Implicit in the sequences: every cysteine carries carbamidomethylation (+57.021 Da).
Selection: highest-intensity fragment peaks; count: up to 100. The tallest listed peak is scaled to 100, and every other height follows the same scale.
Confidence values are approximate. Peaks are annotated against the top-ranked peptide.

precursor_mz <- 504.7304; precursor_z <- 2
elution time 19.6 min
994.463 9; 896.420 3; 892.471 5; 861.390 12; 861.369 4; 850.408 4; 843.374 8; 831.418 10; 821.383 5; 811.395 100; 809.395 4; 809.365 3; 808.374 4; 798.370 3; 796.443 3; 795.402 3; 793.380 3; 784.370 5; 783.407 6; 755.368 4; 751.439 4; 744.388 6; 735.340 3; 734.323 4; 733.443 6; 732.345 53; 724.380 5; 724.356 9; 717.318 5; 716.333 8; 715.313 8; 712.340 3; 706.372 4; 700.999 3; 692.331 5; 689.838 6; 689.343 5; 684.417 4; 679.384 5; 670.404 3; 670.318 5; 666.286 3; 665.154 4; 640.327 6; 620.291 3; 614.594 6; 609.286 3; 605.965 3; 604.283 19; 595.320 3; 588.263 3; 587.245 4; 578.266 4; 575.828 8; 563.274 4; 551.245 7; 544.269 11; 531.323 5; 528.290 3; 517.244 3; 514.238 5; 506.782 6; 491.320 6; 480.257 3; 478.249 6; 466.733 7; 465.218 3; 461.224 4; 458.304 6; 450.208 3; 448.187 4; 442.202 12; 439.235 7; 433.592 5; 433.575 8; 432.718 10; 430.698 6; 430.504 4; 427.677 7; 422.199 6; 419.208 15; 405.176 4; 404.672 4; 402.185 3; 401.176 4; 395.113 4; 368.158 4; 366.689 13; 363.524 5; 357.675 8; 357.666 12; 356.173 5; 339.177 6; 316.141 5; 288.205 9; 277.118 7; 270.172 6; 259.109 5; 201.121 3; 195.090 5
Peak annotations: y4 604.283, y5 732.345, y6 861.390, b2 277.118, b3 405.176, y3-NH3 401.176, y5-NH3 715.313, y5-H2O²⁺ 357.666, y6-H2O 843.374, b2-H2O 259.109
Call: FEQWQDR
Match confidence: more likely than not, 75%
Precursor neutral mass: 1007.446 Da

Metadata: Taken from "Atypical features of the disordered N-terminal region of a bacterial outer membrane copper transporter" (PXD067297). Sample from Caulobacter vibrioides NA1000. Recorded for this sample: strain: NA1000; medium: PYE. Digestion of the proteins employed trypsin. Note that the instrument was timsTOF Pro.